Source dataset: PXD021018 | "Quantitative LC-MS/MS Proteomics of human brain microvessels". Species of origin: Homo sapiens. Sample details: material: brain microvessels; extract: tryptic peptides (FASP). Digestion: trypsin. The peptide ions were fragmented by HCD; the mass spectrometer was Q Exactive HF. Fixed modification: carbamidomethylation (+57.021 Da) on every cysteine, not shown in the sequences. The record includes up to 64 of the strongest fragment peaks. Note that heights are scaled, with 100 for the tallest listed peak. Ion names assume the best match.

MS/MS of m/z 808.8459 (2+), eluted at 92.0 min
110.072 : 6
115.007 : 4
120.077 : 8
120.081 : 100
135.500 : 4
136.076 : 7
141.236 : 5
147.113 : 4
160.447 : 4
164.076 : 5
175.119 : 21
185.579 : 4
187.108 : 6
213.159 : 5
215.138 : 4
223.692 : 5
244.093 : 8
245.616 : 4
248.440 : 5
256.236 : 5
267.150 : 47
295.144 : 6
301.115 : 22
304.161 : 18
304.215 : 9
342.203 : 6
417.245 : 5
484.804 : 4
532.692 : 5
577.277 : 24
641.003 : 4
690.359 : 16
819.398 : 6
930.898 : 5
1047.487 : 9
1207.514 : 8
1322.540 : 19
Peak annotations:
| m/z | ion |
|---|---|
| 175.119 | y_1+ |
| 304.161 | y_2+ |
| 417.245 | y_3+ |
| 577.277 | y_4+ |
| 690.359 | y_5+ |
| 819.398 | y_6+ |
| 1047.487 | y_8+ |
| 1207.514 | y_9+ |
| 1322.540 | y_10+ |
| 295.144 | b_2+ |
| 267.150 | a_2+ |
| 244.093 | internal NE |
| 120.081 | F immonium |
Sequence: FFDCNNEICIER
Probability: 99%
Next best: none in contention
Calculated monoisotopic mass: 1615.6759 Da; Precursor error: +0.8 ppm; Explained intensity: 66%; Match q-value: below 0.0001; Protein: UMP-CMP kinase (CMPK1, P30085); Species: Homo sapiens; Cleavage: one end was not made by the enzyme; Order not shown by the fragments: none